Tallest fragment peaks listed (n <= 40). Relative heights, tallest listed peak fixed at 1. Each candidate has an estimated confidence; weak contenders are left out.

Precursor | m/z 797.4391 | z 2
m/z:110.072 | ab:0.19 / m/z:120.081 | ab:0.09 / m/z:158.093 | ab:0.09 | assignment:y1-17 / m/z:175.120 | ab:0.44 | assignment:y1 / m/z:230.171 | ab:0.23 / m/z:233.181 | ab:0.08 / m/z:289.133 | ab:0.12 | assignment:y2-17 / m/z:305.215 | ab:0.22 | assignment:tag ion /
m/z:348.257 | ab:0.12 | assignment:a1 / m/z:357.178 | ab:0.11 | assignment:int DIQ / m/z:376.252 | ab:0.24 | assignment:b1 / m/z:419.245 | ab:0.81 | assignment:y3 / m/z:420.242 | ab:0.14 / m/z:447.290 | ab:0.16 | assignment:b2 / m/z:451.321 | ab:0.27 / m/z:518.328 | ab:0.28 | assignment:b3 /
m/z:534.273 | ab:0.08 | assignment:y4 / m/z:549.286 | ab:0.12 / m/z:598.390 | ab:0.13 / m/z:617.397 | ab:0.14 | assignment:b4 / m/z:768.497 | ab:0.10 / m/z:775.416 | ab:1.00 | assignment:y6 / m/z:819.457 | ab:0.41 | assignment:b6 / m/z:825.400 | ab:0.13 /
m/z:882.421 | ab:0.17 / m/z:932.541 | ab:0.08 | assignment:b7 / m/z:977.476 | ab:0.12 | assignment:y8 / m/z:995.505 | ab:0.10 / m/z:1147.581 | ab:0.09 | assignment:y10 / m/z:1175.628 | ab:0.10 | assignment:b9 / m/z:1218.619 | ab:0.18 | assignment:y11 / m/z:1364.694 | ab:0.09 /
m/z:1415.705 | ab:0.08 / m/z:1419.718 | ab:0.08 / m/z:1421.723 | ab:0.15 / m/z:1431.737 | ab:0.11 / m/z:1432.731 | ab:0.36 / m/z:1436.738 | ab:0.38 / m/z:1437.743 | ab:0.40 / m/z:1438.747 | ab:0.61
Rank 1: (tmtpro)-AAAVSDIQDLMR - high
PTMs: a TMTpro tag on the N-terminus
Elemental formula: C61[13C]7H117N17[15N]2O22S
Precursor error: +7.5 ppm
From protein: 26S proteasome non-ATPase regulatory subunit 9 (Psmd9, Q9CR00)
Protein positions: 17-28
Organism: Mus musculus
Observed mass: 1592.864 Da
Residues whose order the peaks leave open: S5-D6, L10-M11

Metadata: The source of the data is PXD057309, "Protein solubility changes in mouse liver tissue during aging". This sample is of Mus musculus origin. Sample conditions: run type: fraction series; material: liver; fraction: 40. The digestion used trypsin. Run on Orbitrap Exploris 480, fragmented with HCD.